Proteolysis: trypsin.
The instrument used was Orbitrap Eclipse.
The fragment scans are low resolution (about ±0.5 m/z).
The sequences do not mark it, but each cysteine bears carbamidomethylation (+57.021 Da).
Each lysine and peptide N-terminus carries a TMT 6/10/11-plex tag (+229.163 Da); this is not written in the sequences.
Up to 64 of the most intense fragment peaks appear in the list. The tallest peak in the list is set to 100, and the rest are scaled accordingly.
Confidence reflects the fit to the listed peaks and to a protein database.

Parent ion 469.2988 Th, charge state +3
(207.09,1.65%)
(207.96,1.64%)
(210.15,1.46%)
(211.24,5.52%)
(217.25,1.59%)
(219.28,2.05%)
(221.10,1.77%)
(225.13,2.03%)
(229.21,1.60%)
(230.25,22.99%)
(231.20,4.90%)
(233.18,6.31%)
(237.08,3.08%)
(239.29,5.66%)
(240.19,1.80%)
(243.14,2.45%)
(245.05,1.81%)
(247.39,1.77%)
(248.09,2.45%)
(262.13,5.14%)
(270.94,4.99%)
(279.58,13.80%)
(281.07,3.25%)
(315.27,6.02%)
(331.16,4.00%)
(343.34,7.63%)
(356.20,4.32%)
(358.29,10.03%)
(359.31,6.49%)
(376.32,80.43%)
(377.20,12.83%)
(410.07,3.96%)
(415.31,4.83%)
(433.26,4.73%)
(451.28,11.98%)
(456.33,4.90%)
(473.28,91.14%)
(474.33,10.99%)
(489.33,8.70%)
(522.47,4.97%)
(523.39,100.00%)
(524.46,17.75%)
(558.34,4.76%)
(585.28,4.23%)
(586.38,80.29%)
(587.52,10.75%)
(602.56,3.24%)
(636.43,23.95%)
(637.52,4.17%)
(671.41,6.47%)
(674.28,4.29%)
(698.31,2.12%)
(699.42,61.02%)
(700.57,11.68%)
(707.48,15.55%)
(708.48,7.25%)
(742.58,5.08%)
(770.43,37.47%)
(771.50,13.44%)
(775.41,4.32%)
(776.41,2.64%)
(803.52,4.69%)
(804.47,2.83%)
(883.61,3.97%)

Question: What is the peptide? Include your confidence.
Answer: QDILAIFK (confidence 0.99)

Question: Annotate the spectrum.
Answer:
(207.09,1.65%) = unknown
(207.96,1.64%) = unknown
(210.15,1.46%) = unknown
(211.24,5.52%) = unknown
(217.25,1.59%) = unknown
(219.28,2.05%) = unknown
(221.10,1.77%) = unknown
(225.13,2.03%) = unknown
(229.21,1.60%) = unknown
(230.25,22.99%) = unknown
(231.20,4.90%) = unknown
(233.18,6.31%) = unknown
(237.08,3.08%) = unknown
(239.29,5.66%) = unknown
(240.19,1.80%) = unknown
(243.14,2.45%) = unknown
(245.05,1.81%) = unknown
(247.39,1.77%) = unknown
(248.09,2.45%) = unknown
(262.13,5.14%) = unknown
(270.94,4.99%) = unknown
(279.58,13.80%) = unknown
(281.07,3.25%) = unknown
(315.27,6.02%) = unknown
(331.16,4.00%) = unknown
(343.34,7.63%) = unknown
(356.20,4.32%) = unknown
(358.29,10.03%) = b(1)
(359.31,6.49%) = unknown
(376.32,80.43%) = y(1)
(377.20,12.83%) = y(1) isotope
(410.07,3.96%) = unknown
(415.31,4.83%) = unknown
(433.26,4.73%) = unknown
(451.28,11.98%) = unknown
(456.33,4.90%) = unknown
(473.28,91.14%) = b(2)
(474.33,10.99%) = b(2) isotope
(489.33,8.70%) = unknown
(522.47,4.97%) = unknown
(523.39,100.00%) = y(2)
(524.46,17.75%) = y(2) isotope
(558.34,4.76%) = a(3)
(585.28,4.23%) = unknown
(586.38,80.29%) = b(3)
(587.52,10.75%) = b(3) isotope
(602.56,3.24%) = unknown
(636.43,23.95%) = y(3)
(637.52,4.17%) = y(3) isotope
(671.41,6.47%) = unknown
(674.28,4.29%) = unknown
(698.31,2.12%) = unknown
(699.42,61.02%) = b(4)
(700.57,11.68%) = b(4) isotope
(707.48,15.55%) = y(4)
(708.48,7.25%) = y(4) isotope
(742.58,5.08%) = unknown
(770.43,37.47%) = b(5)
(771.50,13.44%) = b(5) isotope
(775.41,4.32%) = unknown
(776.41,2.64%) = unknown
(803.52,4.69%) = unknown
(804.47,2.83%) = unknown
(883.61,3.97%) = b(6)

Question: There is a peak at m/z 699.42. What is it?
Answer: The ion b(4) accounts for m/z 699.42: the first 4 residues (QDIL), charge 1+.

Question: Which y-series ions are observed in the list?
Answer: y1, y2, y3 and y4.

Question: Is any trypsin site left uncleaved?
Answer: It has none.

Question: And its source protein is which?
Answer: ADP-ribosylation factor GTPase-activating protein 3 (Arfgap3, Q9D8S3), residues 7 to 14.